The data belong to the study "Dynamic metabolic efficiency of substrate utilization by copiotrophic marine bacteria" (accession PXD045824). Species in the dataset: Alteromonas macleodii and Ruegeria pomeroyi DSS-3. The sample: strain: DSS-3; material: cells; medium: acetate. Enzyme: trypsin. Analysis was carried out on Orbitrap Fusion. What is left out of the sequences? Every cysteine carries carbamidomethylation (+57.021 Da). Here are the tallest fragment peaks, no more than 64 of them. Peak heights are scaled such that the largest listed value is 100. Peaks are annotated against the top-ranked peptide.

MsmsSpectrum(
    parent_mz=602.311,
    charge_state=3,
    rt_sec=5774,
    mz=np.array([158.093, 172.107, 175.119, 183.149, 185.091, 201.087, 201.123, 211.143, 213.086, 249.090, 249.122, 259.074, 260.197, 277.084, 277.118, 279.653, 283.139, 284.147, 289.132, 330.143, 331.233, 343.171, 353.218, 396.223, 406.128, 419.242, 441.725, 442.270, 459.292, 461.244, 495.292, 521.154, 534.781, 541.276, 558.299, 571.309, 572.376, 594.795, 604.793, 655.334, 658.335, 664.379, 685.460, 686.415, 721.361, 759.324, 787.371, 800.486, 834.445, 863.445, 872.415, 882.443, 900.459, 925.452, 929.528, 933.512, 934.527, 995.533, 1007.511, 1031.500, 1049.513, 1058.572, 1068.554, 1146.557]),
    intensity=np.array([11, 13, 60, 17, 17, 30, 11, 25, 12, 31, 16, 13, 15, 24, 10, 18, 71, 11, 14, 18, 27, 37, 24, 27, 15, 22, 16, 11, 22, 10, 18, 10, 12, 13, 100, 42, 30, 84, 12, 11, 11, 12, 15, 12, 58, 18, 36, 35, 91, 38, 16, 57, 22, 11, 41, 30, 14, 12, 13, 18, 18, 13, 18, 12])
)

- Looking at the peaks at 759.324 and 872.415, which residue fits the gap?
  The interval measures 113.091 and matches leucine or isoleucine (L/I), residue mass 113.084.

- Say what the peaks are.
  y1-NH3 = 158.093, y1 = 175.119, a2 = 249.122, b2 = 277.118, y5++ = 279.653, PGQ internal = 283.139, b3-H2O = 330.143, PGQL internal = 396.223, y4 = 461.244, PGQLV internal = 495.292, y5-NH3 = 541.276, y5 = 558.299, y6 = 721.361, b7 = 759.324, y7 = 834.445, b8 = 872.415, y8 = 933.512

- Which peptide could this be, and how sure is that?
  EFAEPGQLVIYPQGTR, confident
Probable co-eluting peptide: RADMLAELMR (2+, m/z 603.31): b3 = 343.171, y3 = 419.242, b6 = 658.335, b7 = 787.371, y7 = 863.445, b8 = 900.459, b9 = 1031.500, y9 = 1049.513